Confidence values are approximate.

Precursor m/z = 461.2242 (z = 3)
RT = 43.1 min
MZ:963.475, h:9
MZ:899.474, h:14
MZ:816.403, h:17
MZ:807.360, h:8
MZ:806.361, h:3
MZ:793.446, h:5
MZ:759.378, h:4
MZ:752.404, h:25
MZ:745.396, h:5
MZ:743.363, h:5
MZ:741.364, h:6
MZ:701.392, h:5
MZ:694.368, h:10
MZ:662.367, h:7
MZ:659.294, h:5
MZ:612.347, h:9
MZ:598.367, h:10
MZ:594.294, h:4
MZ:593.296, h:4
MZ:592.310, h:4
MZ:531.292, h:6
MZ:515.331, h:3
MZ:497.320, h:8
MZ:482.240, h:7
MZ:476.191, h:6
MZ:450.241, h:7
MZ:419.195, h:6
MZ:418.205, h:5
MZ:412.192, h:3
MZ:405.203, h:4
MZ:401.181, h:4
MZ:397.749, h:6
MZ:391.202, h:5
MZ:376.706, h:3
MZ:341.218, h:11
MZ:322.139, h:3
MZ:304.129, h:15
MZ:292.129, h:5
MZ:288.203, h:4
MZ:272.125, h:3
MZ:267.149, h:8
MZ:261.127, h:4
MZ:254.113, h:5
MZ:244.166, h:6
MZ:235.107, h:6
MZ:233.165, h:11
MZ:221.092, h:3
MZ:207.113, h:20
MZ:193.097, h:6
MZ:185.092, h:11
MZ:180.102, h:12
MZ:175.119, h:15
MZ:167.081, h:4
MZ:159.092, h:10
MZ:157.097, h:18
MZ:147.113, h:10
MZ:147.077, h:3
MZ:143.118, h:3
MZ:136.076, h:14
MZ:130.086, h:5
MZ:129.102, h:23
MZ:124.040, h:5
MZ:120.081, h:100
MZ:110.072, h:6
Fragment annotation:
147.113 → y1
244.166 → y2
341.218 → y3
497.320 → y4
612.347 → y5
759.378 → y6
816.403 → y7
963.475 → y8
482.240 → y8++
185.092 → b2
272.125 → b3
419.195 → b4
129.102 → y1-H2O
130.086 → y1-NH3
752.404 → y7-CH4SO
899.474 → y8-CH4SO
450.241 → y8-CH4SO++
167.081 → b2-H2O
254.113 → b3-H2O
401.181 → b4-H2O
157.097 → a2
207.113 → int SF-CO
235.107 → int SF
304.129 → int SSF-H2O
322.139 → int SSF
476.191 → int GM[Oxidation]DR
120.081 → Imm-F
Peptide: PSSFFGM[Oxidation]DRPPK (0.99)
Molecular formula: C62H92N16O18S | Theoretical neutral mass: 1380.6496 Da | Error: +0.8 ppm | Species: Homo sapiens

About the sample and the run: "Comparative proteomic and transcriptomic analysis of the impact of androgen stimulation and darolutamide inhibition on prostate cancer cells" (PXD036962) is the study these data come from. Sample from Homo sapiens. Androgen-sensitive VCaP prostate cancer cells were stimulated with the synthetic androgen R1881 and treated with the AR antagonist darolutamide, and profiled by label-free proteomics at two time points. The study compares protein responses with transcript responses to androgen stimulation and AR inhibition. Sample conditions: strain: VCaP; material: prostate cancer cell line. Cleavage enzyme: trypsin. The measurements used Q Exactive Plus as the mass spectrometer and HCD for fragmentation.